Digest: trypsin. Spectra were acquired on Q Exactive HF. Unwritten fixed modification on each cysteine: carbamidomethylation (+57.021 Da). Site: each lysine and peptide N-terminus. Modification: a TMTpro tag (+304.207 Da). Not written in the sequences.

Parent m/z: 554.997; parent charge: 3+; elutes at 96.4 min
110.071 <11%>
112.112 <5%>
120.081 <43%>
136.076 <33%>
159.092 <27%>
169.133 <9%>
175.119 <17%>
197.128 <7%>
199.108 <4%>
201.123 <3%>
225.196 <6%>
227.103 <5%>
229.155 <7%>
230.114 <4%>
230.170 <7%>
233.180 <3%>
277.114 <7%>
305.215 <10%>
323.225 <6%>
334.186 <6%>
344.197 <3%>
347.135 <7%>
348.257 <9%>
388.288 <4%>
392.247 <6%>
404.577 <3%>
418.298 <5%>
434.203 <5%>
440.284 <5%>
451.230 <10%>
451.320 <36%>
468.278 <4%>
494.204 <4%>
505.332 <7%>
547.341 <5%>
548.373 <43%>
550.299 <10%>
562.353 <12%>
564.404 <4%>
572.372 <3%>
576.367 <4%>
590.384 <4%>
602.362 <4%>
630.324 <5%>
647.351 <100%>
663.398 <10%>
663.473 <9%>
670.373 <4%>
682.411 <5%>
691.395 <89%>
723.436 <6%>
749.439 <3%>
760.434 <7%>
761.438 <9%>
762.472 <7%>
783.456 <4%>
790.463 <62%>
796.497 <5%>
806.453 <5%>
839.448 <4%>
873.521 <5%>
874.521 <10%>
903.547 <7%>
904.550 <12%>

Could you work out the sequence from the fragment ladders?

The precursor's neutral mass is 1661.969 Da, given m/z 554.997 and charge 3+.

y ladder, read from the C-terminal end, beginning with water plus a proton (19.018):
y1 175.119: +156.101 = R
y3 451.230: +276.111 = a gap that may be E + F (this step gives no order)
y4 550.299: +99.069 = V
y5 647.351: +97.052 = P
y6 760.434: +113.083 = L/I
y7 873.521: +113.087 = L/I
How far from the last y ion to MH+? 789.46 = a gap, left open

b ions in order from the N-terminus, measured from a proton (1.007):
b1 392.247: +391.240 = S with the terminal +304.21
b2 505.332: +113.085 = L/I
b3 562.353: +57.021 = G
b4 691.395: +129.042 = E
b5 790.463: +99.068 = V
b6 903.547: +113.084 = L/I

Putting the steps together: SLGEVLLPV<gap 276.111>R. This is not a full sequence. L stands for leucine or isoleucine, which have the same mass.

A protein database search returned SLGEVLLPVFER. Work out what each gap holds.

FE accounts for the 276.111 gap (calc. 276.111).
The peptide's calculated mass is 1661.968 Da.

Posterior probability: 0.99
Fragment assignments:
120.081  F immonium
169.133  int PV-CO
175.119  y1
197.128  int PV
305.215  whole tag
344.197  int PVF
392.247  b1
434.203  y3-NH3
451.230  y3
505.332  b2
550.299  y4
562.353  b3
630.324  y5-NH3
647.351  y5
663.398  a4
691.395  b4
760.434  y6
762.472  a5
790.463  b5
873.521  y7
903.547  b6